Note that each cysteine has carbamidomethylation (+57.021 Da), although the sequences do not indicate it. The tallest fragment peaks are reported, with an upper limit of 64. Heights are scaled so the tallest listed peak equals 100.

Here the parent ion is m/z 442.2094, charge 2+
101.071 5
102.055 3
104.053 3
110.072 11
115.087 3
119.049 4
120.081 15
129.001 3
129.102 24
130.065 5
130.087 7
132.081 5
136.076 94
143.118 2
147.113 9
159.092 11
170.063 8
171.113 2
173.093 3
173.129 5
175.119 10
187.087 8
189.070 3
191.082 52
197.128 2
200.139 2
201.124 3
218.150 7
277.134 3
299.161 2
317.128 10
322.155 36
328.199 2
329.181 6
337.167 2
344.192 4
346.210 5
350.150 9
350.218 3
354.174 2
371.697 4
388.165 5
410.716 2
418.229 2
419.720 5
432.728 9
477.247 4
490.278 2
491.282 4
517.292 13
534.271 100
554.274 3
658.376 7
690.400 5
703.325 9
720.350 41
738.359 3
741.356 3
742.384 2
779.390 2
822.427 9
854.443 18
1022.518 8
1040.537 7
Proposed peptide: YWGMQAK [confident]
Mods: none
Molecular formula: C41H58N10O10S
Theoretical neutral mass: 882.4058 Da
Protein: Membrane-associated phosphatidylinositol transfer protein 1 (PITPNM1, O00562)
Peak labels: imm(Q) (101.071), imm(M) (104.053), y_1-H2O (129.102), y_1-NH3 (130.087), imm(Y) (136.076), y_1 (147.113), imm(W) (159.092), GM internal (189.070), y_2-H2O (200.139), y_2-NH3 (201.124), y_2 (218.150), GMQ internal (317.128), a_2 (322.155), y_3-H2O (328.199), y_3-NH3 (329.181), y_3 (346.210), b_2 (350.150), GMQA internal (388.165), y_4 (477.247), y_5 (534.271), y_6-NH3 (703.325), y_6 (720.350)

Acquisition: Species: Homo sapiens. Sample conditions: strain: HCT116; material: cells; treatment: DSP crosslinking; extract: immunoprecipitation, on-bead tryptic digest. The proteins were cleaved with trypsin. Note that the instrument was Q Exactive Plus. Processing: isotope clusters collapsed and converted to charge 1; other peaks left as measured.